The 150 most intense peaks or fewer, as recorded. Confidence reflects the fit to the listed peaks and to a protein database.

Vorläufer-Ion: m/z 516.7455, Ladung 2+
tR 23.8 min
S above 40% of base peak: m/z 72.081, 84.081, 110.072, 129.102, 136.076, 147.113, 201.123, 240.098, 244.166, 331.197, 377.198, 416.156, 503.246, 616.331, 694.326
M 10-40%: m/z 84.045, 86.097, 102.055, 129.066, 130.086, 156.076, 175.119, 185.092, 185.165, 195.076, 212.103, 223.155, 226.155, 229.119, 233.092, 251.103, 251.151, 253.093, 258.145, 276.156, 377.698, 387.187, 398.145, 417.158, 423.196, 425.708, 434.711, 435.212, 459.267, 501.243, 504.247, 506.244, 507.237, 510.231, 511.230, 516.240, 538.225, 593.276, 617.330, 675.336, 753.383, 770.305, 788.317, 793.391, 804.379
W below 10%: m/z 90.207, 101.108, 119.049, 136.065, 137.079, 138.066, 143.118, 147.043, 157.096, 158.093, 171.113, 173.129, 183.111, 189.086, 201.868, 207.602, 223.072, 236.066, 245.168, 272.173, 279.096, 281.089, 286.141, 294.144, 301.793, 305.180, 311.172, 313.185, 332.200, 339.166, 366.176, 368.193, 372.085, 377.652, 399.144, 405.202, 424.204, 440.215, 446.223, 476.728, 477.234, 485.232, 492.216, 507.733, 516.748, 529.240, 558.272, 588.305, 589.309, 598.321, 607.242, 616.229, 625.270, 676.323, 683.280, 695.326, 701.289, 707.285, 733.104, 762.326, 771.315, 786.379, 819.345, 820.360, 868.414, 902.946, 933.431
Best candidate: (pyro)-QQVTSTEEK
Confidence in the match: fairly confident, 95%
Alternatives: none close
Precursor error: -0.7 ppm | Matched intensity: 24% | Species: Mus musculus | Measured neutral mass: 1031.476 Da | Order not shown by the fragments: Q1-Q2
Identified fragments: {"72.081": "V immonium", "84.045": "a1", "84.081": "K-NH3 immonium", "101.108": "K immonium", "102.055": "E immonium", "129.102": "y1-H2O", "130.086": "y1-NH3", "147.113": "y1", "212.103": "a2", "223.072": "b2-NH3", "240.098": "b2", "258.145": "y2-H2O", "276.156": "y2", "311.172": "a3", "339.166": "b3", "387.187": "y3-H2O", "405.202": "y3", "440.215": "b4", "506.244": "y4", "516.748": "precursor(2+)", "593.276": "y5", "676.323": "y6-H2O", "694.326": "y6", "695.326": "y6+i", "793.391": "y7"}
Further peaks fit a co-eluting peptide: YDHLGDSPK (2+, m/z 516.24): y2 244.166, b2 279.096, y3 331.197, b3 416.156, y4 446.223, y5 503.246, b4 529.240, y6 616.331, b6 701.289, b7 788.317, y8 868.414

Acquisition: Species in the dataset: Bos taurus and Mus musculus. The sample: material: retina serial section; section number: 2. The digesting enzyme was trypsin. Spectra were acquired by HCD fragmentation; the instrument was Q Exactive HF.